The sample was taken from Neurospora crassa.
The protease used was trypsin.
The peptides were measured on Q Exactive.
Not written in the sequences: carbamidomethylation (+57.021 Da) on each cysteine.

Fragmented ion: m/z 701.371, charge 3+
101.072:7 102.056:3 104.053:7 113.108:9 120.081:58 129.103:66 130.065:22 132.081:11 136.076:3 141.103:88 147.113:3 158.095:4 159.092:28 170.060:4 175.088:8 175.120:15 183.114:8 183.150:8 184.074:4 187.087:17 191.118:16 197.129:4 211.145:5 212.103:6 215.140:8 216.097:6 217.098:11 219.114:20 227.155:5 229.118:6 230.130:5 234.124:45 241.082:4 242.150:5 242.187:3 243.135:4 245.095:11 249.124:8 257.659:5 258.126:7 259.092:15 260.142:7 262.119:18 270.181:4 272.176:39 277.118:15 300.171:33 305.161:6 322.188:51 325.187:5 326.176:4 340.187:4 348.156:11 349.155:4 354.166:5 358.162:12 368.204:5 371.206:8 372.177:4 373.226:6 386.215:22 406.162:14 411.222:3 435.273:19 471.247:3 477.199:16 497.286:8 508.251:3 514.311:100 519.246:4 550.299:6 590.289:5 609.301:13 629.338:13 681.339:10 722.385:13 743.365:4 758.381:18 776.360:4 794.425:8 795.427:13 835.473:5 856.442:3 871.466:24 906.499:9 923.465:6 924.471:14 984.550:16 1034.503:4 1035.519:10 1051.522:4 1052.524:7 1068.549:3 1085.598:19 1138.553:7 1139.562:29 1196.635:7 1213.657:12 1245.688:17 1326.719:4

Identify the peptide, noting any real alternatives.
IWAFEEIQTLIEDPNRK (confidence 0.99)

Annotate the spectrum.
y4 (514.311); y1-18 (129.103); imm F (120.081); a2 (272.176); b2 (300.171); imm W (159.092); y7 (871.466); y9 (1085.598); y6 (758.381); internal AFEE (477.199); y8 (984.550); internal FEE (406.162); y5 (629.338); internal IED (358.162); y10 (1213.657); internal AFE (348.156); y4-17 (497.286); b3 (371.206); imm Q (101.072); y10-17 (1196.635); internal EEI-18 (354.166); y4^2 (257.659); internal PNR (368.204); internal EEI (372.177); internal FEEI (519.246); b6 (776.360); internal LIED (471.247); imm E (102.056); y1 (147.113)

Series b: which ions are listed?
b2, b3 and b6.